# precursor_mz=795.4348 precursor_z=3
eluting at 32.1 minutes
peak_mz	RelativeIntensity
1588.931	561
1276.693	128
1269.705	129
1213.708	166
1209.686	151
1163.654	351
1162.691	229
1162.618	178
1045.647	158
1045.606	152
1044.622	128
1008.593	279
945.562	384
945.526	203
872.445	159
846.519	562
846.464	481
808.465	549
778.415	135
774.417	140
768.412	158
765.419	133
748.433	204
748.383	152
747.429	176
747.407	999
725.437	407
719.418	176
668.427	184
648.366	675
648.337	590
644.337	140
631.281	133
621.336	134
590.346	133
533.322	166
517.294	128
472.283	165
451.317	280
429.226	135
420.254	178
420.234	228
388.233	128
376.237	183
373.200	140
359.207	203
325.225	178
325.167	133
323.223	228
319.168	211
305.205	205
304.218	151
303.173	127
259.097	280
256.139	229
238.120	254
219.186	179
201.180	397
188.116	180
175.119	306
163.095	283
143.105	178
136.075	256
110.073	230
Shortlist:
1. [iTRAQ8plex]-DLDVVVVNPGTVM[Oxidation]GPVISPR (0.90)
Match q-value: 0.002; From protein: NAD-dependent epimerase/dehydratase domain-containing protein (Ahy_A07g032501, A0A445C727); Residues: 163-182; Taxon: Arachis hypogaea; Precursor neutral mass: 2383.283 Da
Peak annotations: [(175.119, "y1"), (359.207, "y3"), (420.234, "b1"), (472.283, "y4"), (533.322, "b2"), (725.437, "y7"), (747.429, "b4"), (808.465, "y8-CH4SO"), (945.562, "b6"), (1044.622, "b7"), (1276.693, "y13-CH4SO")]

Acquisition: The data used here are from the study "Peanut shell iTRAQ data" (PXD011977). The biological source of the sample is Arachis hypogaea. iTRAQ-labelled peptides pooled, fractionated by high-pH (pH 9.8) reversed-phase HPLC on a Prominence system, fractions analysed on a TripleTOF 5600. The sample: run type: fraction series; material: shell; extract: high-pH reversed-phase peptide fraction; itraq channels: mixed treatment conditions. The enzyme used for digestion was trypsin. Source instrument: TripleTOF 5600.